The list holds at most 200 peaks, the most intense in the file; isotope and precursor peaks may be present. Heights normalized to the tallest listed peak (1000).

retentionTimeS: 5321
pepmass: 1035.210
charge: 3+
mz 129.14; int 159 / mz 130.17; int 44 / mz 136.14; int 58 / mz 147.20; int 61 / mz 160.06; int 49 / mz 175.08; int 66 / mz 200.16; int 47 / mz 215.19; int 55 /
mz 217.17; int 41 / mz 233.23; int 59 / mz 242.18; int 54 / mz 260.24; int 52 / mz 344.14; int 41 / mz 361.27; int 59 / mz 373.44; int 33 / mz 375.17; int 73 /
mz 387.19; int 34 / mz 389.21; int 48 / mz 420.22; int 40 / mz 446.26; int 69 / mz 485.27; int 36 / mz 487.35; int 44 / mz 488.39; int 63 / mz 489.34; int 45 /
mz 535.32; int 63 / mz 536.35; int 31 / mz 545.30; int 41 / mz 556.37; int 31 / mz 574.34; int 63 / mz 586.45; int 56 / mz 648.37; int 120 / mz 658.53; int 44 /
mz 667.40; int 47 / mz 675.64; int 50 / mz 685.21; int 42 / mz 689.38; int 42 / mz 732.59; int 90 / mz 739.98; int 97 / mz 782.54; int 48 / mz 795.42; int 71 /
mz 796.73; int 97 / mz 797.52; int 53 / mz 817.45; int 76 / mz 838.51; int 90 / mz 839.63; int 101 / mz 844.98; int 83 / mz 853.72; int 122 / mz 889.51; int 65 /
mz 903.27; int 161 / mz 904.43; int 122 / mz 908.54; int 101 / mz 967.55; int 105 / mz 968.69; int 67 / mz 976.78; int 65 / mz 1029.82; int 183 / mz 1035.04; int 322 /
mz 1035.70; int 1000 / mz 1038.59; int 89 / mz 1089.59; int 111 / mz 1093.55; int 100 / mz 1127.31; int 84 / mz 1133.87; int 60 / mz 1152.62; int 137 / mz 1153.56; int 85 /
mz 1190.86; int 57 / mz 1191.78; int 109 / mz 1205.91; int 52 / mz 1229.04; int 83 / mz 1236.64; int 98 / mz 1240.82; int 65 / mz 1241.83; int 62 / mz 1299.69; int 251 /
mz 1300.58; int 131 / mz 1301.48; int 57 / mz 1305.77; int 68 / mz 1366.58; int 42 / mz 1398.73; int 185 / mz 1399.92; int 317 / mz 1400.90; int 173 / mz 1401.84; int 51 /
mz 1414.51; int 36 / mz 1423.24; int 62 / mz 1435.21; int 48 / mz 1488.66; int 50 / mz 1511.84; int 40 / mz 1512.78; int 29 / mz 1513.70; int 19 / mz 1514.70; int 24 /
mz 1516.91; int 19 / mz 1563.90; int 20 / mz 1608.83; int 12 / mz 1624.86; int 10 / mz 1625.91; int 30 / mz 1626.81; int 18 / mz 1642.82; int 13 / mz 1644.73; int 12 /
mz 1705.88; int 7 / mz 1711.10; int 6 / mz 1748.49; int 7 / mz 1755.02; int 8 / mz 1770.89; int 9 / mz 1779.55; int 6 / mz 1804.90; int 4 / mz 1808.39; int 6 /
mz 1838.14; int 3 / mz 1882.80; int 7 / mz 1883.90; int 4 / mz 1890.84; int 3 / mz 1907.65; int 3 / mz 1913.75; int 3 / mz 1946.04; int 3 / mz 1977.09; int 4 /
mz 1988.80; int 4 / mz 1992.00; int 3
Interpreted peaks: y(1)-H2O or b(3)++ = 129.14; Imm-Y = 136.14; y(1) = 147.20; y(2)-H2O = 242.18; y(2) = 260.24; y(3) = 373.44; b(4) = 420.22; y(4) = 487.35; b(5) = 535.32; y(5)-H2O = 556.37; y(5) = 574.34; b(6) = 648.37; b(13)++ = 739.98; b(7) = 795.42; b(14)++ = 796.73; y(7) = 838.51; b(15)++ = 853.72; b(16)++ = 903.27; b(8) = 908.54; y(8) = 967.55; y(8) M+1 = 968.69; b(17)++ = 976.78; y(9) = 1038.59; y(19)-H2O++ = 1089.59; b(10) = 1093.55; b(20)++ = 1133.87; y(10) = 1152.62; y(10) M+1 = 1153.56; y(21)++ = 1229.04; y(11) = 1299.69; y(11) M+1 = 1300.58; b(24)++ = 1366.58; y(12) = 1398.73; y(26)++ = 1488.66; y(13) = 1511.84; y(13) M+1 = 1512.78; y(14)-NH3 = 1608.83; y(14) = 1625.91; y(14) M+1 = 1626.81; b(15) = 1705.88; b(16) = 1804.90; y(16) = 1882.80; y(16) M+1 = 1883.90
Best match: KGAYDIFLNAKEQNIVFNAETYSNLIK (99%)
Mods: none
Calculated mass: 3102.6026 Da
Backbone bonds with an ion: 21 of 26
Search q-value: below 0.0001
Source protein: Leucine-rich PPR motif-containing protein, mitochondrial (LRPPRC, P42704)
Residues: 1049-1075
Organism: Homo sapiens
Precursor neutral mass: 3102.608 Da

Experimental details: Sample source (organism): Homo sapiens. The digest was prepared with trypsin. Peptides were fragmented with HCD and the spectra were recorded on Orbitrap Fusion. The fragment scans are low resolution (about ±0.5 m/z).